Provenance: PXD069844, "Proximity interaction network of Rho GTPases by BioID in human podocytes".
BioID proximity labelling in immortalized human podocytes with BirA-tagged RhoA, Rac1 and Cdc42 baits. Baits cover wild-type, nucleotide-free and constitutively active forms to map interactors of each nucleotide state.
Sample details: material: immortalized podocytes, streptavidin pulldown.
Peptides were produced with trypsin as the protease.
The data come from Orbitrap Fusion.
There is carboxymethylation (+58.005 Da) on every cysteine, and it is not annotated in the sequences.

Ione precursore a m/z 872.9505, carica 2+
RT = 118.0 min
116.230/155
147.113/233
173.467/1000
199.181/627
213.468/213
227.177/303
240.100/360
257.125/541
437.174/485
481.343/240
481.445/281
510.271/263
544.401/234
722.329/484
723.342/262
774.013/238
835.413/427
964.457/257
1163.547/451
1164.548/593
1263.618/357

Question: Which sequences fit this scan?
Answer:
- LIQQVAQEIWVCEK (high, 99%)

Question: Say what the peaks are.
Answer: 147.113 [y1], 199.181 [a2], 227.177 [b2], 257.125 [int(QQ)], 437.174 [y3], 722.329 [y5], 835.413 [y6], 964.457 [y7], 1163.547 [y9], 1164.548 [y9+i]